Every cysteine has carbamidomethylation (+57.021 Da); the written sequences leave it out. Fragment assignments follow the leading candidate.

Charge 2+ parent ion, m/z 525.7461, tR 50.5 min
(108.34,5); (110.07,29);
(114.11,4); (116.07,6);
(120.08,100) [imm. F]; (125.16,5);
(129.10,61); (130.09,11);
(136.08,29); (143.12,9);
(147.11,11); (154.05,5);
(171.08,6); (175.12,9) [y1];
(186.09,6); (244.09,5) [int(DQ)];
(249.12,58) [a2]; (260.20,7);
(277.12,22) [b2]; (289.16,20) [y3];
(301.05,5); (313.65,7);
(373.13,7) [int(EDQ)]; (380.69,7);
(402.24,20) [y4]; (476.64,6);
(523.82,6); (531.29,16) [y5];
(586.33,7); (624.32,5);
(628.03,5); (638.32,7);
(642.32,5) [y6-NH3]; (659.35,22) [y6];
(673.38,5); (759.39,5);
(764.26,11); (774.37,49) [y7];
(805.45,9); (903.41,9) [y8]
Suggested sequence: FEDQELGGR 99%
PTMs: none
Calculated mass: 1049.4778 Da
Error: -0.1 ppm
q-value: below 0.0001
From protein: Tyrosine-protein kinase BAZ1B (Baz1b, Q9Z277)
Taxon: Mus musculus
Measured neutral mass: 1049.478 Da

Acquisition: The biological source of the sample is Mus musculus. The digestion used trypsin. MS instrument: Orbitrap Fusion Lumos | fragmentation: HCD.